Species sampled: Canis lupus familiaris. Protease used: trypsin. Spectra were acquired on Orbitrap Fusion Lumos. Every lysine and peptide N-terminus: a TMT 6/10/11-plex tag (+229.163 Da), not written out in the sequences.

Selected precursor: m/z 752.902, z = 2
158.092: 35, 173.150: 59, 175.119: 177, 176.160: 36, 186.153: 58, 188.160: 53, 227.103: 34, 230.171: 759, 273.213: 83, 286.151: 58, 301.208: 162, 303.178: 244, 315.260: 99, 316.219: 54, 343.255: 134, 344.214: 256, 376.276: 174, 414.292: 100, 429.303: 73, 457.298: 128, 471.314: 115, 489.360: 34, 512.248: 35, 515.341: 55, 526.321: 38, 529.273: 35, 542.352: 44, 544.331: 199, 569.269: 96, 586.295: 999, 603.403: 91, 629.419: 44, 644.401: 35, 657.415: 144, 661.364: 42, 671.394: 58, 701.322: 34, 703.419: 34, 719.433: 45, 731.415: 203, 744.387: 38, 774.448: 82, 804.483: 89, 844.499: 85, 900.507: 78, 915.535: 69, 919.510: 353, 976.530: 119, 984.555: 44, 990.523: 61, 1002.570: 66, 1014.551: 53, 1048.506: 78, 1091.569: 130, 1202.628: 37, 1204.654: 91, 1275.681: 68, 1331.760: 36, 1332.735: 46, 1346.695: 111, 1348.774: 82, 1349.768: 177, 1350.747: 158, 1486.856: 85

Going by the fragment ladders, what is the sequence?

The 2+ precursor at m/z 752.902 corresponds to a neutral mass of 1503.789 Da.

Reading from the C-terminal end, the y series starts at water plus a proton (19.018):
y1 175.119: +156.101 = R
y2 303.178: +128.059 = Q
y4 529.273: +226.095 = a gap that fits E + P (order open)
y5 586.295: +57.022 = G
y6 701.322: +115.027 = D
y? 1048.506: +347.184 = a stretch of undetermined residues
From the end of the y ladder to the whole peptide (MH+): 456.29 = a gap that fits A + R, or L/I + N, or Q + V, after taking off the terminal +229.16 (order open)

For the b series, read from the N-terminus and start from a proton (1.007):
b1 344.214: +343.207 = N with the terminal +229.16
b2 457.298: +113.084 = L/I
b3 544.331: +87.033 = S
b4 657.415: +113.084 = L/I
b5 804.483: +147.068 = F
b6 919.510: +115.027 = D
b7 976.530: +57.020 = G
b9 1202.628: +226.098 = a gap that fits E + P (order open)
Gap between the last b ion and the whole peptide (MH+, less water): 284.16 = a gap that fits Q + R (order open)

What the steps support is NLSLFDG<226.098>QR; they leave the rest open. L stands for leucine or isoleucine, which have the same mass.

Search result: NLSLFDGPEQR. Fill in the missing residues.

The gap of 226.098 is PE, calculated 226.095.
The whole peptide comes to 1503.788 Da, against 1503.789 measured.

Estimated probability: 0.99
Peak annotations:
  586.295 y5+
  230.171 whole tag
  919.510 b6+
  344.214 b1+
  303.178 y2+
  544.331 b3+
  175.119 y1+
  657.415 b4+
  457.298 b2+
  976.530 b7+
  569.269 y5-NH3+
  804.483 b5+
  1048.506 y9+
  429.303 a2+
  286.151 y2-NH3+
  316.219 a1+
  629.419 a4+
  526.321 b3-H2O+
  744.387 prec-NH3++
  1202.628 b9+
  512.248 y4-NH3+
  529.273 y4+
  158.092 y1-NH3+
  227.103 internal PE
  701.322 y6+